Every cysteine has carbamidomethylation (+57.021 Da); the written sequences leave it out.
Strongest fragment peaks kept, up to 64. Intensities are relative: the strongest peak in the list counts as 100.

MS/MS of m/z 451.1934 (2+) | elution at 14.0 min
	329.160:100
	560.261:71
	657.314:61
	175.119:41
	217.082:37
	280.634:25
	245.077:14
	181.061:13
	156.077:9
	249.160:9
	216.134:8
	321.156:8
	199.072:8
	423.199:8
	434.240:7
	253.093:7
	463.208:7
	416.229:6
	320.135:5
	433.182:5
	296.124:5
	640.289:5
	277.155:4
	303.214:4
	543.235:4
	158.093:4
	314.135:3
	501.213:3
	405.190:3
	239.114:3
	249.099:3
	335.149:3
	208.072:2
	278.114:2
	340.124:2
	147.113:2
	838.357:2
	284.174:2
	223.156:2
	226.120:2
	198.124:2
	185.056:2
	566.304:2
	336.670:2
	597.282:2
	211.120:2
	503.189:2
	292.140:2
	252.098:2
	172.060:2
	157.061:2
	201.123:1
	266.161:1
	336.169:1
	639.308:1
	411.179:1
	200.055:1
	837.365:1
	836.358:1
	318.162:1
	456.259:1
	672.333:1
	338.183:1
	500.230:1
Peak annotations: y1-NH3 at 158.09; y1 at 175.12; int(PQ-CO) at 198.12; a2 at 217.08; int(PQ) at 226.12; b2 at 245.08; y4++ at 280.63; a3 at 314.14; y5++ at 329.16; y2 at 335.15; y3 at 463.21; y4-NH3 at 543.24; y4 at 560.26; y5-NH3 at 640.29; y5 at 657.31
Best candidate: DEPPQCR 99%
Formula: C35H56N12O14S
Matched intensity: 69%
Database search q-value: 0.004
Observed mass: 900.372 Da

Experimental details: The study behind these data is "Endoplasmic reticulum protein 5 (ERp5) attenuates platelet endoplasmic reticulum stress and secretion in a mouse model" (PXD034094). Taxon: Mus musculus. Experimental condition: genotype: wild type; material: platelet releasate; treatment: thrombin 0.5 U/ml; time: 5 min; sex: male. Digestion of the proteins employed trypsin. Precursors were fragmented using HCD; instrument: Q Exactive HF.